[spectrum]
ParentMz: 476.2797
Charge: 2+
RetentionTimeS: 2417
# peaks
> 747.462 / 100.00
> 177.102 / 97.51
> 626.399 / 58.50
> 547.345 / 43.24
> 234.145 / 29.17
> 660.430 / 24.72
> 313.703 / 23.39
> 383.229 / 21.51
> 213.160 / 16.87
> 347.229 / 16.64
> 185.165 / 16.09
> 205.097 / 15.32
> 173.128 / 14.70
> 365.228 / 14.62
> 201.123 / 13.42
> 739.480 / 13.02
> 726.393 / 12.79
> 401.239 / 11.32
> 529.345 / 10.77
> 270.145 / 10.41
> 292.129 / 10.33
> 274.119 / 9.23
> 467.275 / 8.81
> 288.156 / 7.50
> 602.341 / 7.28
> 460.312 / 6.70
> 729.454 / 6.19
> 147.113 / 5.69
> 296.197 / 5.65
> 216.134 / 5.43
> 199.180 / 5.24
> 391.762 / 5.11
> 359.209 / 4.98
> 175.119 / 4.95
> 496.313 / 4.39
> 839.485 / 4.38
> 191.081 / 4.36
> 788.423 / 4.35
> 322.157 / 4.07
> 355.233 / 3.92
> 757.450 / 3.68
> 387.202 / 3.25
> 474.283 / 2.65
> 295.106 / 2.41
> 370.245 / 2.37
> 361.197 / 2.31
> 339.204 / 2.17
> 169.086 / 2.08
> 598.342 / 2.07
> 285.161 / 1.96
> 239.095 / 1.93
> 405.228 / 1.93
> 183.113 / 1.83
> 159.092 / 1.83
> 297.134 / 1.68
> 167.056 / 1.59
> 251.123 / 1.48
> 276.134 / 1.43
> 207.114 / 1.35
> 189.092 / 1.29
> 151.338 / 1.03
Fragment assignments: y1 at 147.113, y2 at 234.145, y3 at 347.229, y4 at 460.312, y5 at 547.345, y6 at 660.430, y7 at 747.462, b2 at 205.097, b3 at 292.129, y2-H2O at 216.134, y7-H2O at 729.454, y7-H2O++ at 365.228, b3-H2O at 274.119, b4-H2O at 387.202, a2 at 177.102, precursor-H2O++ at 467.275, internal SL-CO at 173.128, internal SL-H2O at 183.113, internal SL at 201.123, internal SLS-H2O at 270.145, internal SLS at 288.156, internal SLSL at 401.239
Best hit: GFSLSLISK
Certainty: 0.99
Modified residues: none | Formula: C44H74N10O13 | Calculated monoisotopic mass: 950.5437 Da | Share of listed intensity explained: 63% | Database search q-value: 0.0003 | Observed mass: 950.545 Da | Residues whose order the peaks leave open: G1-F2

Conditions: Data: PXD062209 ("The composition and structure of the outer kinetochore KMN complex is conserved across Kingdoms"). Organism: Arabidopsis thaliana. Affinity purification coupled to mass spectrometry in Arabidopsis cell suspension cultures was used to define the composition of the outer kinetochore KMN complex in plants. DSN1, CSM1 (N- and C-terminal GSrhino fusions) and KNL1 (N-terminal fusion) served as baits, each purified in triplicate. Interactors were filtered against a large control AP-MS dataset of non-related baits. Sample details: material: cell suspension culture; extract: GSrhino affinity purification, on-bead digest. Peptides were produced with trypsin as the protease. Instrument: Q Exactive.